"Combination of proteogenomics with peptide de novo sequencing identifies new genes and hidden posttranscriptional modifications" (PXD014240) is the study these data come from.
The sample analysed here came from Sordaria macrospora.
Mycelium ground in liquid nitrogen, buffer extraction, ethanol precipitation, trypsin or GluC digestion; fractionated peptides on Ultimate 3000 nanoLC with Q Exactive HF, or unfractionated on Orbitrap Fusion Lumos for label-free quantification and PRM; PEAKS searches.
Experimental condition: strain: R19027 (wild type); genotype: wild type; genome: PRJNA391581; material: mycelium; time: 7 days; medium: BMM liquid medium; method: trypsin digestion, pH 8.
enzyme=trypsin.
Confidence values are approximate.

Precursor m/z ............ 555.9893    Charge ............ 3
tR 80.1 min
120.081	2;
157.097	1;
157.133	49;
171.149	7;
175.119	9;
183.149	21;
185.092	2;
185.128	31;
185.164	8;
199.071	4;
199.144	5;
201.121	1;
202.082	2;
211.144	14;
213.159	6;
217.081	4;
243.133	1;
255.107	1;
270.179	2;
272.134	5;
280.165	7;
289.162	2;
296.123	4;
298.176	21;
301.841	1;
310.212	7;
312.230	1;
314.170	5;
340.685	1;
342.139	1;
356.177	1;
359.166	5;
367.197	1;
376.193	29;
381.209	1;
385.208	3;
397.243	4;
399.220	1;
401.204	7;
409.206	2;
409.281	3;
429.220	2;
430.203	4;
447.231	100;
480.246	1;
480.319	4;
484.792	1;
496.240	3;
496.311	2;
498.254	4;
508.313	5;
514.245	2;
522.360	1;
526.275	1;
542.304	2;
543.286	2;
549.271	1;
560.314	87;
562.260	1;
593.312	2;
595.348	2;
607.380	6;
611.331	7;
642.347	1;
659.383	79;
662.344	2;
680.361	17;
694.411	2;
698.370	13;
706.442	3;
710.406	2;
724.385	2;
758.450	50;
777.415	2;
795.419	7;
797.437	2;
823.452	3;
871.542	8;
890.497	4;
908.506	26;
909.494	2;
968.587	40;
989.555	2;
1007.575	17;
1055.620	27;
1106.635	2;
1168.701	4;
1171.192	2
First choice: ALESPISPIVVLASNR (99%)
Elemental formula: C74H128N20O23
Theoretical neutral mass: 1664.9461 Da
Share of listed intensity explained: 92%
Backbone bonds with an ion: 14 of 15
Organism: Sordaria macrospora
Observed mass: 1664.946 Da
Stretches of unproven order: A1-L2
Peak annotations: 447.231 y4, 560.314 y5, 659.383 y6, 758.450 y7, 157.133 a2, 968.587 y9, 185.128 b2, 376.193 y3, 1055.620 y10, 908.506 b9, 183.149 internal PI-CO, 298.176 internal SPI, 680.361 b7-H2O, 1007.575 b10, 211.144 internal PI, 698.370 b7, 175.119 y1, 185.164 internal IV-CO, 871.542 y8, 795.419 b8, 310.212 internal PIV, 401.204 b4, 171.149 internal VV-CO, 280.165 internal SPI-H2O, 213.159 internal IV, 607.380 internal PISPIV, 508.313 internal PISPI, 359.166 y3-NH3, 199.144 internal VV, 314.170 b3, 272.134 y2-NH3, 397.243 internal SPIV, 890.497 b9-H2O, 199.071 internal ES-H2O, 430.203 y4-NH3, 1168.701 y11, 498.254 b5, 217.081 internal ES, 409.281 internal PIVV, 385.208 internal SPIS, 1106.635 b11, 429.220 y4-H2O, 543.286 y5-NH3, 185.092 internal SP, 289.162 y2, 542.304 y5-H2O, 202.082 internal SN, 777.415 b8-H2O, 243.133 internal LE, 480.246 b5-H2O, 312.230 internal IVV, 157.097 internal SP-CO, 201.121 internal IS, 522.360 internal PIVVL